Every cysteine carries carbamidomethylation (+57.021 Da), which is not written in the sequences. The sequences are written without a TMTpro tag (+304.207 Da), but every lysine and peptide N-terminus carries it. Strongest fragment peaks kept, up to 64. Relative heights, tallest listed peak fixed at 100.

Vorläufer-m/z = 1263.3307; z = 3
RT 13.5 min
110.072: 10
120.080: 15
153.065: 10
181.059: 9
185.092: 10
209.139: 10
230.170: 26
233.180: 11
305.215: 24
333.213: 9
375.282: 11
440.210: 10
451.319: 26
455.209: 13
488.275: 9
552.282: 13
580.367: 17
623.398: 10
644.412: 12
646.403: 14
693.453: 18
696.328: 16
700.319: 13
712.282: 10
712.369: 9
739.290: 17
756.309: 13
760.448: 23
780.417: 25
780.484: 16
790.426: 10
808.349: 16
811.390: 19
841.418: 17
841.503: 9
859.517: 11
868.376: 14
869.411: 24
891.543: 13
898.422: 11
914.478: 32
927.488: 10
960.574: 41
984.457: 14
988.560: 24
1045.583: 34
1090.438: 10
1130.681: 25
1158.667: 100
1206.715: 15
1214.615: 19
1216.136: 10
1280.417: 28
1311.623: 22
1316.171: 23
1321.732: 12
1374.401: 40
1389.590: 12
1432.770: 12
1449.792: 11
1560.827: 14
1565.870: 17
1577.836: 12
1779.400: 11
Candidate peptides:
* VLENVEGLPSPGSQAAEDLQQDINAQSLEK - 90%
Modifications: only the fixed ones
Monoisotopic mass: 3786.9773 Da
Error: -1.8 ppm
Bond coverage: 14 of 29
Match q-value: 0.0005
Source protein: Phosphatidylinositol 3,4,5-trisphosphate-dependent Rac exchanger 1 protein (PREX1, Q8TCU6)
Organism: Homo sapiens
Measured neutral mass: 3786.970 Da
Stretches of unproven order: V1-E3, P9-L19, I23-Q26
Identified fragments: [(451.319, "y1"), (580.367, "y2"), (693.453, "y3"), (780.484, "y4"), (1206.715, "y8"), (1321.732, "y9"), (1449.792, "y10"), (1577.836, "y11"), (646.403, "b3"), (760.448, "b4"), (859.517, "b5"), (988.560, "b6"), (1045.583, "b7"), (1158.667, "b8"), (1432.770, "y10-NH3"), (1560.827, "y11-NH3"), (780.417, "y11-H2O 2+"), (1214.615, "y20-H2O 2+"), (841.503, "b5-H2O"), (1565.870, "b13-H2O"), (305.215, "tag ion")]

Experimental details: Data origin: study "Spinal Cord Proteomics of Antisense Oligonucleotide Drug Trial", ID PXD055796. The sample was prepared from Homo sapiens. Sample details: run type: fraction series; material: spinal cord tissue; extract: high-pH reversed-phase peptide fraction; fraction: 60. Enzyme: trypsin. Fragmentation was carried out by HCD, with Orbitrap Astral as the instrument.